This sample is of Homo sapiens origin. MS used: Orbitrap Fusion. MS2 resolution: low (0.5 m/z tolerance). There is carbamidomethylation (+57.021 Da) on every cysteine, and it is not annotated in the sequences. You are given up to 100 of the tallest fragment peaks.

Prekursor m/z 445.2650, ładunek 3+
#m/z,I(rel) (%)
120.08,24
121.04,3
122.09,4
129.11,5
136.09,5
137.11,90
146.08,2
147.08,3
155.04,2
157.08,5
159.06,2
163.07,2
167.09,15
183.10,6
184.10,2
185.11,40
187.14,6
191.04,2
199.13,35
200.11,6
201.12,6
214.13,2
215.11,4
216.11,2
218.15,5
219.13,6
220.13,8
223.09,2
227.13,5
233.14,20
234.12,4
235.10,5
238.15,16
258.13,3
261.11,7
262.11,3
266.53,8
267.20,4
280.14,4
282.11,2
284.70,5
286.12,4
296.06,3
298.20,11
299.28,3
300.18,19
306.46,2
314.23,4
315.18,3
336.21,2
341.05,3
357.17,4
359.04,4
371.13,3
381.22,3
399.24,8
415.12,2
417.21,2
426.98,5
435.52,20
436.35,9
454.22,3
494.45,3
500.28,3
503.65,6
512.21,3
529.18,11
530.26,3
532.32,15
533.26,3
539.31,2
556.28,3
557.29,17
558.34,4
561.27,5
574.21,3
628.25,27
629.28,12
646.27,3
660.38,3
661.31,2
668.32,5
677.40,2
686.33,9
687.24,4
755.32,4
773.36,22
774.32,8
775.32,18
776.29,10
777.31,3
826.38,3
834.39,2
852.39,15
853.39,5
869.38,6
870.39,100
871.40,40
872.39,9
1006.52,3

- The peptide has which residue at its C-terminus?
  Arginine (R).

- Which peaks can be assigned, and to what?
  167.09  y1-18
185.11  y1
199.13  a2
227.13  b2
233.14  b4(2+)
280.14  y2-18
298.20  y2
300.18  a3
399.24  y3
435.52  y8(2+)
500.28  y4
539.31  y5-18
557.29  y5
558.34  y5+i
561.27  b5
686.33  y6
687.24  y6+i
773.36  y7
774.32  y7+i
834.39  b8
852.39  y8-18
870.39  y8
871.40  y8+i
1006.52  y9

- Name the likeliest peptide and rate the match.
  - LITK(+8.01)PSEGTTLR(+10.01) - near certain

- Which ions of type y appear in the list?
  y1, y2, y3, y4, y5, y6, y7, y8 and y9.

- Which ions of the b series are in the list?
  b2, b4, b5 and b8.

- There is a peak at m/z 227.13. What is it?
  The signal at m/z 227.13 corresponds to b2, namely the first 2 residues (LI), charge 1+.